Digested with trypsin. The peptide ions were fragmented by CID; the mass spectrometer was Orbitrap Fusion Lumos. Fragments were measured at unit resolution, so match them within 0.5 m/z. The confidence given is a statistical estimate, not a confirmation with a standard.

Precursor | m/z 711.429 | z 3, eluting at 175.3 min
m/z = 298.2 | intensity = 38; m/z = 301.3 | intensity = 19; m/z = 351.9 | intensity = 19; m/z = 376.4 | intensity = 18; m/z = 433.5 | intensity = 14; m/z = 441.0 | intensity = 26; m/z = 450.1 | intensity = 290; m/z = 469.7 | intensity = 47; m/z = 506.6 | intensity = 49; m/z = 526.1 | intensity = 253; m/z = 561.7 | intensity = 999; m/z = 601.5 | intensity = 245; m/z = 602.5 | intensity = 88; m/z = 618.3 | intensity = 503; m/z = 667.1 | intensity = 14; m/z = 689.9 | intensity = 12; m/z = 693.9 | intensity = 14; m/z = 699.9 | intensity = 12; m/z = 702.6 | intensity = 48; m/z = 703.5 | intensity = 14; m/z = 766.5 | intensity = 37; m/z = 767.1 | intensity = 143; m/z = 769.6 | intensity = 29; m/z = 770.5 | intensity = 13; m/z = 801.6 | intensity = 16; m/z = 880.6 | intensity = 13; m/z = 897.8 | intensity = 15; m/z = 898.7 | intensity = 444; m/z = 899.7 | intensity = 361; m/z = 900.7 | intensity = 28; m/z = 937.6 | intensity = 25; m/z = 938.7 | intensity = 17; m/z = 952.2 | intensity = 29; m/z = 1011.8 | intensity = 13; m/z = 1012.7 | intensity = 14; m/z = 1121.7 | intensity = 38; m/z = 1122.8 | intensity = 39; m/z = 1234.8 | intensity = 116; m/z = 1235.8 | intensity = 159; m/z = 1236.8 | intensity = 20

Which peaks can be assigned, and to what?
376.4	y1
450.1	y6^2
506.6	y7^2
526.1	b8^2
561.7	b9^2
601.5	y3
602.5	y3 iso1
618.3	b10^2
702.6	y4
703.5	y4 iso1
766.5	b13^2
769.6	b5
770.5	b5 iso1
801.6	y5
898.7	y6
937.6	b7
938.7	b7 iso1
1011.8	y7
1121.7	b9
1234.8	b10

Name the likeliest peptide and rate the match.
[+229.1629]-LEPEAPALALPVTPQK[+229.1629]
Est. probability: 0.99

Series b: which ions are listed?
b5, b7, b8, b9, b10 and b13.

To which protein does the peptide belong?
RNA polymerase II-associated protein 1 (RPAP1, Q9BWH6), residues 309 to 324.

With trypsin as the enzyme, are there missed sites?
Zero missed sites.